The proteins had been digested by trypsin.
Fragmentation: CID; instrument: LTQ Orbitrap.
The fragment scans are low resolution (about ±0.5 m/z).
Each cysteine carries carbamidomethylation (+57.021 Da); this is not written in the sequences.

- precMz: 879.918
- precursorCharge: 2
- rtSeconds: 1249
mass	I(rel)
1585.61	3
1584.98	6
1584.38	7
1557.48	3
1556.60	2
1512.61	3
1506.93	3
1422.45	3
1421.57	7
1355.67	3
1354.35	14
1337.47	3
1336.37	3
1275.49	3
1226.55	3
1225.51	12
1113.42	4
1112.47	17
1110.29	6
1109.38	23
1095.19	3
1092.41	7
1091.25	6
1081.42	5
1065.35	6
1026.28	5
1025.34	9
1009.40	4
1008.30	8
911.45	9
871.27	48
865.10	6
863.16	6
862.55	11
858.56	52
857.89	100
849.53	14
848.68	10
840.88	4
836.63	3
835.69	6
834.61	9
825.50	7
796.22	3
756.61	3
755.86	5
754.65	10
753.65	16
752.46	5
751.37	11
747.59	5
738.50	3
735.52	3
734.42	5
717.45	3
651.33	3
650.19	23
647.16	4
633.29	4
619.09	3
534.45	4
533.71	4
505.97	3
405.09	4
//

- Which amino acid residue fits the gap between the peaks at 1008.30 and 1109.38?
  Taking the difference yields 101.08, in agreement with threonine (T), residue mass 101.05.

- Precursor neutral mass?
  1757.821 Da, from (m/z − 1.00728) × 2.

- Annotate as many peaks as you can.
  650.19 [y5], 751.37 [y6], 911.45 [y7], 1025.34 [y8], 1112.47 [y9], 1225.51 [y10], 1354.35 [y11], 405.09 [b3], 1008.30 [b8], 1109.38 [b9], 1421.57 [b12], 633.29 [y5-17], 1336.37 [y11-18], 1337.47 [y11-17], 717.45 [b6-17], 1092.41 [b9-17], 1275.49 [b11-18], 1081.42 [a9], 1556.60 [a13], 651.33 [y5 isotope], 752.46 [y6 isotope], 1009.40 [b8 isotope], 1026.28 [y8 isotope], 1110.29 [b9 isotope], 1113.42 [y9 isotope], 1226.55 [y10 isotope], 1422.45 [b12 isotope]

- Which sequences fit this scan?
  TFRELSNCTPSQYR [very strong]

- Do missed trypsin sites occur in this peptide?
  1: after R3.

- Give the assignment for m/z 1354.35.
  Ion: y11. m/z: 1354.35. Corresponds to the last 11 residues (ELSNCTPSQYR), charge 1+.

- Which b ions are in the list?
  b3, b8, b9 and b12.

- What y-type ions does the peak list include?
  y5, y6, y7, y8, y9, y10 and y11.